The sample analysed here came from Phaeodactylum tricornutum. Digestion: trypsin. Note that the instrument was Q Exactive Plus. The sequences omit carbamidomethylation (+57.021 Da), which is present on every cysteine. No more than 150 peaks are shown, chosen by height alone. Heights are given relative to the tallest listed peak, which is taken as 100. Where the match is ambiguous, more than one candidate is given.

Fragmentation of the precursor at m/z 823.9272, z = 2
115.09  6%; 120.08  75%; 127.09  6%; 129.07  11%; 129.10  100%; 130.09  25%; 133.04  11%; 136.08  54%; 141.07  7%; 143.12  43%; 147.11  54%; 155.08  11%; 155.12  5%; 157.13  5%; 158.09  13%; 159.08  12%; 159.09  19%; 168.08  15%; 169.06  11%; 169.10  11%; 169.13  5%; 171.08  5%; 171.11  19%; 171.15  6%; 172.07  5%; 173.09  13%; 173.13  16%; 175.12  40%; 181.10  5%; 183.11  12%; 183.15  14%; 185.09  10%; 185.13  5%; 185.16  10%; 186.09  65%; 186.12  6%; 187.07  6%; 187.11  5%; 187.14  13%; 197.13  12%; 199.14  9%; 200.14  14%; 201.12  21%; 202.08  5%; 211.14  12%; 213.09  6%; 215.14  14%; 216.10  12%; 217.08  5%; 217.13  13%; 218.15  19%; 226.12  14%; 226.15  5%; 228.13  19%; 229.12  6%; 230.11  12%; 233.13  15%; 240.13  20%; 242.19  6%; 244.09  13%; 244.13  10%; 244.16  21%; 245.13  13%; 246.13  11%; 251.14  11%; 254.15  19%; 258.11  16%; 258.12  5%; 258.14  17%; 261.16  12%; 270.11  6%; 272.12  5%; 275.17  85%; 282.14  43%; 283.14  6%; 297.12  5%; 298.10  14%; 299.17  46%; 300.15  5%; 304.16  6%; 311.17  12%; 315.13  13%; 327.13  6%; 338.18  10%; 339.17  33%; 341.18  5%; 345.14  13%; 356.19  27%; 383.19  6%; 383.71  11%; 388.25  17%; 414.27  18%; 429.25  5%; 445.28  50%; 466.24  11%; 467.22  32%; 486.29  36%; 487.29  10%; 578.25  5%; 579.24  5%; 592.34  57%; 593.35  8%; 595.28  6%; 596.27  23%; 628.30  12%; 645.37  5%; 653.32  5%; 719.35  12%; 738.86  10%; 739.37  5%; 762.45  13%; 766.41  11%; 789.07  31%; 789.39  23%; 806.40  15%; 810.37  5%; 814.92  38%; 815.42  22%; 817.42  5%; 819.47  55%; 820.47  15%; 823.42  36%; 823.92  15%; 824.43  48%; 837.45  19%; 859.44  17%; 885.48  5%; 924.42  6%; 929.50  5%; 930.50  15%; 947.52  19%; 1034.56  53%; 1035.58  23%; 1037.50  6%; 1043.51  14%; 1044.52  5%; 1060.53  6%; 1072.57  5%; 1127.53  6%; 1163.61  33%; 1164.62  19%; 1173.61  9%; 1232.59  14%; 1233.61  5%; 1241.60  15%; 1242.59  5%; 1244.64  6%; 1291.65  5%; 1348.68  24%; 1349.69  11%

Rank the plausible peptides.
QGLGQESQGGIFGIGAK
ID confidence: near certain, 99%
Other possibilities: none

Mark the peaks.
147.11 y1 +K, 218.15 y2 +A, 275.17 y3 +G, 388.25 y4 +I, 445.28 y5 +G, 592.34 y6 +F, 762.45 y8 +GI, 819.47 y9 +G, 947.52 y10 +Q, 1034.56 y11 +S, 1163.61 y12 +E, 1291.65 y13 +Q, 1348.68 y14 +G, 186.09 b2 +QG, 299.17 b3 +L, 356.19 b4 +G, 129.10 y1-H2O, 130.09 y1-NH3, 200.14 y2-H2O, 201.12 y2-NH3, 258.14 y3-NH3, 930.50 y10-NH3, 168.08 b2-H2O, 169.06 b2-NH3, 282.14 b3-NH3, 338.18 b4-H2O, 339.17 b4-NH3, 466.24 b5-H2O, 467.22 b5-NH3, 595.28 b6-H2O, 596.27 b6-NH3, 810.37 b8-H2O, 924.42 b10-H2O, 1037.50 b11-H2O, 1241.60 b13-H2O, 158.09 a2, 814.92 parent-H2O(2+), 823.92 parent(2+), 129.07 GA internal, 143.12 GL-CO internal, 171.11 GL internal, 216.10 SQ internal, 217.08 ES internal, 228.13 GLG internal, 230.11 QE-CO internal, 258.11 QE internal, 297.12 GQE-H2O internal, 315.13 GQE internal, 327.13 QES-H2O internal, 345.14 QES internal, 120.08 imm F, 815.42 parent-H2O(2+) 13C, 820.47 y9 13C, 1164.62 y12 13C, 1242.59 b13-H2O 13C, 1349.69 y14 13C

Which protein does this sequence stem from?
Uncharacterized protein (PHATRDRAFT_42891, B7FPY0), residues 207 to 223.

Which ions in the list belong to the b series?
b2, b3 and b4.